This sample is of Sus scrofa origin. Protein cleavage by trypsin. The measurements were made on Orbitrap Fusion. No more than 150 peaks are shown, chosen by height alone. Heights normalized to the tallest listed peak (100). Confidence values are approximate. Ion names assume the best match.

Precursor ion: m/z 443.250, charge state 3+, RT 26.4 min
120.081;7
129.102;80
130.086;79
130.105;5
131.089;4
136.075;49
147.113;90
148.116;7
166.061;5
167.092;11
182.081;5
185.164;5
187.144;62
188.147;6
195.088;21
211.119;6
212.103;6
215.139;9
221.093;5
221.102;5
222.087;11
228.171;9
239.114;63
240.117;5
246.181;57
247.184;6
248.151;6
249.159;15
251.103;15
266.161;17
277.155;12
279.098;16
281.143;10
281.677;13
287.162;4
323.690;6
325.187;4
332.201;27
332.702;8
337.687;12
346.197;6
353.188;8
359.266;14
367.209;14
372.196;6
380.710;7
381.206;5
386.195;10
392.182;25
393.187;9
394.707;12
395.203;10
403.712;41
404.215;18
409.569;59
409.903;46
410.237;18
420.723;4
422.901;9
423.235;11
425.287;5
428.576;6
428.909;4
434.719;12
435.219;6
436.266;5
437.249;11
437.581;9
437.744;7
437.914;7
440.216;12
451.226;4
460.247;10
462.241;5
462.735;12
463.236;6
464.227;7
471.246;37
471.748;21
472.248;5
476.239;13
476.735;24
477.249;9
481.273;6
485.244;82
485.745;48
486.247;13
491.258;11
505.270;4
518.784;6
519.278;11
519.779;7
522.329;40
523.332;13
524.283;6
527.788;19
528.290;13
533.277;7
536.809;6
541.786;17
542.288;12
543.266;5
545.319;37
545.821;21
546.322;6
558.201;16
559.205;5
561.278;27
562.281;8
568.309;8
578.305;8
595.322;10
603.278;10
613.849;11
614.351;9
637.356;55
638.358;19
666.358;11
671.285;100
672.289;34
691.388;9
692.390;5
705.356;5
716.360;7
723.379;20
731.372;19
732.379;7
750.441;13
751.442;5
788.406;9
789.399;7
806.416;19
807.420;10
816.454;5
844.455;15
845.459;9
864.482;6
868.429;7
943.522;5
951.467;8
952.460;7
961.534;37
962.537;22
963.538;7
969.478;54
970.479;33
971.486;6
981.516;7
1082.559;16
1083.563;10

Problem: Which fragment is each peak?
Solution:
mz,ion
147.113,y1
246.181,y2
359.266,y3
522.329,y4
637.356,y5
750.441,y6
864.482,y7
961.534,y8
481.273,y8^2+
545.319,y9^2+
613.849,y10^2+
409.569,y10^3+
239.114,b2
367.209,b3
578.305,b5
691.388,b6
346.197,b6^2+
806.416,b7
403.712,b7^2+
969.478,b8
485.244,b8^2+
1082.559,b9
541.786,b9^2+
129.102,y1-H2O
130.086,y1-NH3
228.171,y2-H2O
943.522,y8-H2O
536.809,y9-NH3^2+
221.102,b2-H2O
561.278,b5-NH3
281.143,b5-NH3^2+
337.687,b6-NH3^2+
788.406,b7-H2O
394.707,b7-H2O^2+
951.467,b8-H2O
476.239,b8-H2O^2+
476.735,b8-NH3^2+
533.277,b9-NH3^2+
211.119,a2
437.249,parent-H2O^3+
212.103,int PN
249.159,int YI-CO
251.103,int DY-CO
266.161,int HK
277.155,int YI
279.098,int DY
325.187,int PNL
392.182,int LDY
440.216,int PNLD
505.270,int LDYI
603.278,int PNLDY
716.360,int PNLDYI
136.075,Imm-Y
130.105,y1-H2O isotope
131.089,y1-NH3 isotope
148.116,y1 isotope
240.117,b2 isotope
247.184,y2 isotope
393.187,int LDY isotope
404.215,b7^2+ isotope
409.903,y10^3+ isotope
410.237,y10^3+ 2nd isotope
437.581,parent-H2O^3+ isotope
437.914,parent-H2O^3+ 2nd isotope
485.745,b8^2+ isotope
486.247,b8^2+ 2nd isotope
523.332,y4 isotope
542.288,b9^2+ isotope
545.821,y9^2+ isotope
546.322,y9^2+ 2nd isotope
562.281,b5-NH3 isotope
614.351,y10^2+ isotope
638.358,y5 isotope
692.390,b6 isotope
751.442,y6 isotope
807.420,b7 isotope
962.537,y8 isotope
963.538,y8 2nd isotope
970.479,b8 isotope
971.486,b8 2nd isotope
1083.563,b9 isotope

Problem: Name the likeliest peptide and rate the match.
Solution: THKPNLDYIVK
Certainty: 0.99